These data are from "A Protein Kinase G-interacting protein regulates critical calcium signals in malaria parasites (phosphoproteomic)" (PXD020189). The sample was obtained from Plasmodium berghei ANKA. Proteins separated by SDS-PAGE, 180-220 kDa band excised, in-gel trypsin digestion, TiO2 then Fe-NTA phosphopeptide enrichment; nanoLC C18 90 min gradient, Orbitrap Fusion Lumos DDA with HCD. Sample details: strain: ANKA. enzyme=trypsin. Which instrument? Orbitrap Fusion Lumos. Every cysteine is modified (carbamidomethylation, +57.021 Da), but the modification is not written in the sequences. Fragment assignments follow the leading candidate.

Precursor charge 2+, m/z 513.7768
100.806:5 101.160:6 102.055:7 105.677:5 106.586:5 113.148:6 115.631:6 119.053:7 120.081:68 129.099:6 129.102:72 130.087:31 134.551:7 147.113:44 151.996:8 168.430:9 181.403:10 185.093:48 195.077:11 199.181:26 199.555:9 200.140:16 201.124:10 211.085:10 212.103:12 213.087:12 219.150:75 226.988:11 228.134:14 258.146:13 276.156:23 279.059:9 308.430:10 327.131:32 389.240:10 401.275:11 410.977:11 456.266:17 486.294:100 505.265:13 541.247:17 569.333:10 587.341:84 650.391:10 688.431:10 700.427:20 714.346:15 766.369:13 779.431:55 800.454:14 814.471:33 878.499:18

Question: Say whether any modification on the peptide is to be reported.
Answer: No, none to report.

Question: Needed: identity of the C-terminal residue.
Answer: K, that is, lysine.

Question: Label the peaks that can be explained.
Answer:
m/z 147.113: y1
m/z 276.156: y2
m/z 389.240: y3
m/z 486.294: y4
m/z 587.341: y5
m/z 700.427: y6
m/z 814.471: y7
m/z 456.266: y8^2
m/z 213.087: b2
m/z 327.131: b3
m/z 129.102: y1-H2O
m/z 130.087: y1-NH3
m/z 258.146: y2-H2O
m/z 569.333: y5-H2O
m/z 195.077: b2-H2O
m/z 185.093: a2
m/z 505.265: p-NH3^2
m/z 200.140: internal NI-CO
m/z 212.103: internal PN
m/z 228.134: internal NI
m/z 102.055: Imm-E

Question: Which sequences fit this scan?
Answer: DPNITPLEK
Match probability: 99%

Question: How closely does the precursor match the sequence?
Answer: By calculation the m/z is 513.7769, which means an error of -0.3 ppm.

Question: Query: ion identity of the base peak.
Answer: m/z 486.294 corresponds to y4, i.e. the last 4 residues (PLEK), charge 1+.

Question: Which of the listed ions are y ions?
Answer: y1, y2, y3, y4, y5, y6, y7 and y8.